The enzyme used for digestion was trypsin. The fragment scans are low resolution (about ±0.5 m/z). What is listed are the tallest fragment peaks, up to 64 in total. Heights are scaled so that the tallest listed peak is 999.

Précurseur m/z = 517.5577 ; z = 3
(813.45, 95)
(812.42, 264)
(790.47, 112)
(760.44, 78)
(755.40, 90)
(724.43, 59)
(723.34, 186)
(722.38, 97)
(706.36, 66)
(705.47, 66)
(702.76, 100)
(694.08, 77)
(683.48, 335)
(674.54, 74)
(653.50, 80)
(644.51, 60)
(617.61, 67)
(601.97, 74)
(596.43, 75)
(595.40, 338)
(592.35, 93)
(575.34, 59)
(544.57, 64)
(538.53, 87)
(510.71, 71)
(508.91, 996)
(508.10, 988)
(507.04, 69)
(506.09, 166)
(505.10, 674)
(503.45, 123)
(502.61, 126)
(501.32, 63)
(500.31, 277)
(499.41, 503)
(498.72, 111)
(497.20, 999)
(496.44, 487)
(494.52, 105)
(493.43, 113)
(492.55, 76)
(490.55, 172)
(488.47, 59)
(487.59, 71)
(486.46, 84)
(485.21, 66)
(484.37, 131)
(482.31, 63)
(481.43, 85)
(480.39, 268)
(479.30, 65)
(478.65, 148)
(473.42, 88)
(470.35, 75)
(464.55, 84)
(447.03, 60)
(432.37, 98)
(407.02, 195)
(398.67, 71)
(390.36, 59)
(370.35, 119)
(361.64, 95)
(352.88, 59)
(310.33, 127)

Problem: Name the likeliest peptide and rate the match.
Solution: GKYNEM[+15.9949]GC[+57.0215]YDAVK
ID confidence: 99%

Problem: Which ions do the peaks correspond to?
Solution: 432.37 y4 | 595.40 y5 | 755.40 y6 | 812.42 y7 | 407.02 y7 2+ | 480.39 y8 2+ | 601.97 y10 2+ | 683.48 y11 2+ | 498.72 y12 3+ | 592.35 b5 | 370.35 b6 2+ | 478.65 b8 2+ | 702.76 b12 2+ | 596.43 y5 iso1 | 813.45 y7 iso1